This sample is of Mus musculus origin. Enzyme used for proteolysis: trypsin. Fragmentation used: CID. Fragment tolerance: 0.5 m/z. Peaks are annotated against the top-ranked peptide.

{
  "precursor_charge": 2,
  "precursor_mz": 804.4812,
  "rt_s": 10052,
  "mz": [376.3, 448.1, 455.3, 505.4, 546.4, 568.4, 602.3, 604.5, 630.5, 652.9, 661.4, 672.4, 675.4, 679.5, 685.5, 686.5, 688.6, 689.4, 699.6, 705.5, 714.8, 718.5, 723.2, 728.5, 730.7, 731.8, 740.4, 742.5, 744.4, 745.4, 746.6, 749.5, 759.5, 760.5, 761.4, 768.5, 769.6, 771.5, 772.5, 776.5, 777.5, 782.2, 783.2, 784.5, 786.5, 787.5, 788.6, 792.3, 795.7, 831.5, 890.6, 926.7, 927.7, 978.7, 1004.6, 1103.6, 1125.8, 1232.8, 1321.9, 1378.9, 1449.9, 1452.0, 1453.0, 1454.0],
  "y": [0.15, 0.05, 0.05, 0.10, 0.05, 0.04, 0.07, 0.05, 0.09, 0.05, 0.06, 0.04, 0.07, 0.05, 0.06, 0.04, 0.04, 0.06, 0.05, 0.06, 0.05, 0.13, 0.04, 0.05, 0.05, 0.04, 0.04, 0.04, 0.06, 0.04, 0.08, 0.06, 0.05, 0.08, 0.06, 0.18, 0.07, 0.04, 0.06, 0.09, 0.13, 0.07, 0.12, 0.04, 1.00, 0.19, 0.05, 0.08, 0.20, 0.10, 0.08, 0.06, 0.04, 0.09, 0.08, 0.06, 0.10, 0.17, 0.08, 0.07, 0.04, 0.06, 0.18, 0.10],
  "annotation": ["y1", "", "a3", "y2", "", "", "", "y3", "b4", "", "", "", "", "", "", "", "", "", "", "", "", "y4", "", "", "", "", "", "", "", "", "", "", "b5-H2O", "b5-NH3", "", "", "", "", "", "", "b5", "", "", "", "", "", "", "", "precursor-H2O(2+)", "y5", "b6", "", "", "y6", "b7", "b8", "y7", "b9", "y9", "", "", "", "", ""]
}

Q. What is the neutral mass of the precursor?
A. 1606.948 Da, i.e. (m/z − 1.00728) × 2.

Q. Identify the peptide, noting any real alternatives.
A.
* [+229.1629]-GPVFFINVEK[+229.1629], 99%

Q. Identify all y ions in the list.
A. y1, y2, y3, y4, y5, y6, y7 and y9.